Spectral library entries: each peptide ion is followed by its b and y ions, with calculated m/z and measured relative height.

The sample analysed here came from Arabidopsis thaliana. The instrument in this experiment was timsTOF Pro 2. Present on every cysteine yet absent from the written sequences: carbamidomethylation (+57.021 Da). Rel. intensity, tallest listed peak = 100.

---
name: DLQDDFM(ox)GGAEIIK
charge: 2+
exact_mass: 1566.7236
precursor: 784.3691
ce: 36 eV
peak_mz: [472.204, 502.324, 573.361, 587.231, 687.404, 734.299, 834.439, 881.335, 981.507, 1096.534, 1211.561, 1339.620]
intensity: [86, 65, 76, 47, 71, 50, 45, 100, 67, 82, 27, 40]
ion: ["b4", "y4", "y5", "b5", "y7", "b6", "y8", "b7", "y9", "y10", "y11", "y12"]

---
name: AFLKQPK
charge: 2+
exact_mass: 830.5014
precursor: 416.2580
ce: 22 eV
peak_mz: [244.166, 332.197, 372.224, 500.319, 588.350, 613.403, 760.472]
intensity: [14, 51, 100, 64, 56, 60, 80]
ion: ["y2", "b3", "y3", "y4", "b5", "y5", "y6"]

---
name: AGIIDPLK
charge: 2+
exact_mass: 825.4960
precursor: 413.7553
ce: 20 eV
peak_mz: [357.250, 472.277, 585.361, 698.445, 755.466]
intensity: [52, 64, 100, 57, 55]
ion: ["y3", "y4", "y5", "y6", "y7"]

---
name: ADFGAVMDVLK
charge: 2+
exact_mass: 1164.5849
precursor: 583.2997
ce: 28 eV
peak_mz: [391.161, 462.198, 474.292, 605.333, 704.401, 775.438, 832.460, 979.528, 1094.555]
intensity: [51, 100, 47, 37, 55, 50, 43, 47, 30]
ion: ["b4", "b5", "y4", "y5", "y6", "y7", "y8", "y9", "y10"]

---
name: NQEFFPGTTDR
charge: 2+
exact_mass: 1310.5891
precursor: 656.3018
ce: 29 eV
peak_mz: [243.109, 290.146, 372.151, 391.194, 519.220, 549.263, 646.315, 666.288, 793.384, 940.452, 1069.495]
intensity: [53, 70, 44, 59, 20, 43, 100, 50, 70, 75, 17]
ion: ["b2", "y2", "b3", "y3", "b4", "y5", "y6", "b5", "y7", "y8", "y9"]

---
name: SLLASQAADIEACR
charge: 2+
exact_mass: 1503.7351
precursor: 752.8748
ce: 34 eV
peak_mz: [314.207, 385.245, 406.187, 535.229, 671.372, 763.340, 834.377, 857.436, 905.415, 1033.473, 1120.505, 1304.626]
intensity: [81, 100, 97, 65, 53, 76, 69, 62, 23, 73, 91, 64]
ion: ["b3", "b4", "y3", "y4", "b7", "y6", "y7", "b9", "y8", "y9", "y10", "y12"]

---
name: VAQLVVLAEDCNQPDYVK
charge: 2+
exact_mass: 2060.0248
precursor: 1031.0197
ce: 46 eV
peak_mz: [299.171, 409.245, 412.255, 511.324, 610.392, 621.324, 723.476, 794.513, 923.556, 1023.456, 1138.483, 1338.563, 1451.647, 1550.716]
intensity: [96, 66, 65, 83, 27, 77, 51, 43, 100, 32, 70, 25, 73, 53]
ion: ["b3", "y3", "b4", "b5", "b6", "y5", "b7", "b8", "b9", "y8", "y9", "y11", "y12", "y13"]

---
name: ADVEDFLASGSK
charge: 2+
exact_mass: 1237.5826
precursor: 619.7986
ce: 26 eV
peak_mz: [378.198, 415.182, 449.235, 530.209, 562.320, 709.388, 790.362, 824.415, 953.457]
intensity: [34, 44, 63, 41, 50, 42, 47, 74, 100]
ion: ["y4", "b4", "y5", "b5", "y6", "y7", "b7", "y8", "y9"]

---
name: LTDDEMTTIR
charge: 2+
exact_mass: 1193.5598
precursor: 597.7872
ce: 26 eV
peak_mz: [288.203, 490.298, 574.235, 621.339, 750.381, 865.408, 980.435, 1081.483]
intensity: [99, 49, 54, 30, 51, 38, 63, 100]
ion: ["y2", "y4", "b5", "y5", "y6", "y7", "y8", "y9"]

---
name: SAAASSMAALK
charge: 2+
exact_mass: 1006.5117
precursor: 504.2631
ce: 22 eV
peak_mz: [230.114, 301.151, 331.234, 388.183, 402.271, 533.312, 620.344, 707.376, 778.413, 849.450]
intensity: [89, 100, 59, 53, 84, 67, 22, 78, 86, 56]
ion: ["b3", "b4", "y3", "b5", "y4", "y5", "y6", "y7", "y8", "y9"]

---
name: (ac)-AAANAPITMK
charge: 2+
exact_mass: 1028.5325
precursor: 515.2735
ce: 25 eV
peak_mz: [256.129, 370.172, 379.201, 441.209, 589.338, 660.375, 774.418, 845.455, 916.492]
intensity: [87, 52, 93, 61, 82, 100, 98, 72, 72]
ion: ["b3", "b4", "y3", "b5", "y5", "y6", "y7", "y8", "y9"]

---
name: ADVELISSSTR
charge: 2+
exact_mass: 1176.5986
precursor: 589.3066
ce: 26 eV
peak_mz: [286.140, 363.199, 450.231, 528.266, 537.263, 641.350, 650.347, 728.383, 763.431, 892.473, 991.542]
intensity: [36, 51, 31, 25, 22, 55, 100, 50, 37, 21, 34]
ion: ["b3", "y3", "y4", "b5", "y5", "b6", "y6", "b7", "y7", "y8", "y9"]